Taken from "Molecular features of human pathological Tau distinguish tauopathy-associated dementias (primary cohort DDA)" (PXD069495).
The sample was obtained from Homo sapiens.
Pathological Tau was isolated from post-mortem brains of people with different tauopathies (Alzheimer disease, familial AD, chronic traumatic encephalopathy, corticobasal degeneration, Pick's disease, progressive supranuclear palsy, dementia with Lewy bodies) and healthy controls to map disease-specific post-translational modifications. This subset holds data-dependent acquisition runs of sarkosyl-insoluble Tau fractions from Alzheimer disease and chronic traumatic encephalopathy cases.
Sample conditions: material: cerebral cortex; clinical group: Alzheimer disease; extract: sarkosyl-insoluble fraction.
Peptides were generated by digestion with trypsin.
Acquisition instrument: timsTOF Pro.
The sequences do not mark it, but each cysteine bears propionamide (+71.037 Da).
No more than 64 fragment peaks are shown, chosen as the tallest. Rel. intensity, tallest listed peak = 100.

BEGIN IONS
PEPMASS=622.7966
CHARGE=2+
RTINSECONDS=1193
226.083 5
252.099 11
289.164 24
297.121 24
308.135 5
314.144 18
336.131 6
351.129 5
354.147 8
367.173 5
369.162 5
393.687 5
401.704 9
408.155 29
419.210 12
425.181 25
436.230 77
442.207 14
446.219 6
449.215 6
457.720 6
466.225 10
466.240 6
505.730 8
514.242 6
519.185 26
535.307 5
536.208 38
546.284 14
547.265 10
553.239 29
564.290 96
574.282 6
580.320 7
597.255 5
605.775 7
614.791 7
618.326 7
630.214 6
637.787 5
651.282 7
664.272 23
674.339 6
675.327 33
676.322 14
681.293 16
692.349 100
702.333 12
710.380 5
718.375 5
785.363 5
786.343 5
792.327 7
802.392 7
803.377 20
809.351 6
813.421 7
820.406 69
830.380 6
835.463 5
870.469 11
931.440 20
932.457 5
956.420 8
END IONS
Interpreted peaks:
289.164: y2
436.230: y3
564.290: y4
692.349: y5
820.406: y6
297.121: b3
425.181: b4
553.239: b5
681.293: b6
809.351: b7
956.420: b8
419.210: y3-NH3
547.265: y4-NH3
675.327: y5-NH3
803.377: y6-NH3
931.440: y7-NH3
466.225: y7-NH3++
408.155: b4-NH3
536.208: b5-NH3
664.272: b6-NH3
792.327: b7-NH3
314.144: internal ANQ
442.207: internal ANQQ
Potential peptides:
  (pyro)-EANQQQQFNR, 75%
  other, 25%